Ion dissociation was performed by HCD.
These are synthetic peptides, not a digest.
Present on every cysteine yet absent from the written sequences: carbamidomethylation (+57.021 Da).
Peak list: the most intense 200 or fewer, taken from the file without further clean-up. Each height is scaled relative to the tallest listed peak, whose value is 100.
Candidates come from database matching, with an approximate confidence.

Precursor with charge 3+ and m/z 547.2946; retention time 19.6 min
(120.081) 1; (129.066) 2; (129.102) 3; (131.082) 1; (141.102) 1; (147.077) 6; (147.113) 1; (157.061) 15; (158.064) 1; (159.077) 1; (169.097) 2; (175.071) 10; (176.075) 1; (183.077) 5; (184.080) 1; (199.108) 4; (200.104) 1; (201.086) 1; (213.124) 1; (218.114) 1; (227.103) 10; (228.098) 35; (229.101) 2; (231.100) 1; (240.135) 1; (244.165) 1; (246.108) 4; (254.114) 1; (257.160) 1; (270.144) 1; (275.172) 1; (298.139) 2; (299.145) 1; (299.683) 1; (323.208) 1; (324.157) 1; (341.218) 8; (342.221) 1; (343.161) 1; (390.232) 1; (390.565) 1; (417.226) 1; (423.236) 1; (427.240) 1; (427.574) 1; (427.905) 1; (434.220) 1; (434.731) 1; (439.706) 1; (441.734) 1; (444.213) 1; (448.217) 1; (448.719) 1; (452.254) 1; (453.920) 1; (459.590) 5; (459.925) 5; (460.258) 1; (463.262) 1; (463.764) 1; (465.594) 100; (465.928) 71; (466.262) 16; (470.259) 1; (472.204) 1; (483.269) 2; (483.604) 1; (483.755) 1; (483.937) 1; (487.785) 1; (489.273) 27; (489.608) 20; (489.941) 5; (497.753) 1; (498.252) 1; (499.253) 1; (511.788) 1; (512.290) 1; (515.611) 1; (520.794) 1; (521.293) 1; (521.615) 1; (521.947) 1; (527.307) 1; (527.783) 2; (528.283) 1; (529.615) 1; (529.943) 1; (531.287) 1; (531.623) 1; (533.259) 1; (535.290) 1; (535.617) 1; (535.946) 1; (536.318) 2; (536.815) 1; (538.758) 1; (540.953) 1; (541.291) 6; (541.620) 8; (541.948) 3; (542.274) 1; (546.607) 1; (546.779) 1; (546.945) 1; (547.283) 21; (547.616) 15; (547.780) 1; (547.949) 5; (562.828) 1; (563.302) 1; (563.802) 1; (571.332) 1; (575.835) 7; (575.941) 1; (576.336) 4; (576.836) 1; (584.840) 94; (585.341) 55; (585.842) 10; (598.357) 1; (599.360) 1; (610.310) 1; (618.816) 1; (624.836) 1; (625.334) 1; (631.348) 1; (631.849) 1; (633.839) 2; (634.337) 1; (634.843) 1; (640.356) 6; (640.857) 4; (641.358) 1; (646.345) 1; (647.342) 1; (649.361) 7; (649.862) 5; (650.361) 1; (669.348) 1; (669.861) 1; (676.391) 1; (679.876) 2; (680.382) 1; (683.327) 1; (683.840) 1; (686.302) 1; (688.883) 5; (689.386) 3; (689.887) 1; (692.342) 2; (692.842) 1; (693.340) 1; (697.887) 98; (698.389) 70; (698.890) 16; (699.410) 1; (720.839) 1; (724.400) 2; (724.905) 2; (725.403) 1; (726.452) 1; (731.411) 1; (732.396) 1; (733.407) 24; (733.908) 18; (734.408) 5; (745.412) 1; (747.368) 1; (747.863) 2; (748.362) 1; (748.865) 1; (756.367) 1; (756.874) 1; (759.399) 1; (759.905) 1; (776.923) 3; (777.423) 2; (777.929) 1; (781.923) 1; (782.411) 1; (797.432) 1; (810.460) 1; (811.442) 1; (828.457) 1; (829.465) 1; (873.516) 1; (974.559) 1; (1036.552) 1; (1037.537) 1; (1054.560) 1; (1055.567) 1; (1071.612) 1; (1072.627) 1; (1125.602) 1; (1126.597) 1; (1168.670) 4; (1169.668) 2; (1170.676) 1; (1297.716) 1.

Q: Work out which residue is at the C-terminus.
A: Lysine [K].

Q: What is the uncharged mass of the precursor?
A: Evaluating 3 × (m/z − 1.00728) gives 1638.862 Da.

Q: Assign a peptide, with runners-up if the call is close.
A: SSAPEPPTFKKEPPK (99%)

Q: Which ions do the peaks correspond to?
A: 120.081 [Imm-F]; 129.102 [y1-H2O]; 131.082 [int SA-CO]; 141.102 [int AP-CO]; 147.077 [a2]; 147.113 [y1]; 157.061 [b2-H2O]; 158.064 [b2-H2O 13C]; 159.077 [int SA]; 169.097 [int AP]; 175.071 [b2]; 176.075 [b2 13C]; 199.108 [int PT]; 218.114 [a3]; 227.103 [int PE]; 228.098 [b3-H2O]; 229.101 [b3-H2O 13C]; 244.165 [y2]; 246.108 [b3]; 298.139 [int APE]; 299.145 [int APE 13C]; 299.683 [y5++]; 323.208 [y3-H2O]; 324.157 [int PEP]; 341.218 [y3]; 342.221 [y3 13C]; 343.161 [b4]; 452.254 [y4-H2O]; 465.594 [y12+++]; 465.928 [y12+++ 13C]; 466.262 [y12+++ 13C2]; 470.259 [y4]; 472.204 [b5]; 487.785 [y8++]; 489.273 [y13+++]; 489.608 [y13+++ 13C]; 489.941 [y13+++ 13C2]; 527.307 [y9-H2O++]; 536.318 [y9++]; 536.815 [y9++ 13C]; 541.291 [p-H2O+++]; 541.620 [p-NH3+++]; 575.835 [y10-H2O++]; 576.336 [y10-H2O++ 13C]; 576.836 [y10-H2O++ 13C2]; 584.840 [y10++]; 585.341 [y10++ 13C]; 585.842 [y10++ 13C2]; 598.357 [y5]; 599.360 [y5 13C]; 640.356 [y11-H2O++]; 640.857 [y11-H2O++ 13C]; 641.358 [y11-H2O++ 13C2]; 649.361 [y11++]; 649.862 [y11++ 13C]; 650.361 [y11++ 13C2]; 688.883 [y12-H2O++]; 689.386 [y12-H2O++ 13C]; 689.887 [y12-H2O++ 13C2]; 697.887 [y12++]; 698.389 [y12++ 13C]; 698.890 [y12++ 13C2]; 724.400 [y13-H2O++]; 724.905 [y13-H2O++ 13C]; 725.403 [y13-H2O++ 13C2]; 726.452 [y6]; 731.411 [int PTFKKE]; 733.407 [y13++]; 733.908 [y13++ 13C]; 734.408 [y13++ 13C2]; 776.923 [y14++]; 777.423 [y14++ 13C]; 777.929 [y14++ 13C2]; 873.516 [y7]; 974.559 [y8]; 1071.612 [y9]; 1168.670 [y10]; 1169.668 [y10 13C]; 1170.676 [y10 13C2]; 1297.716 [y11]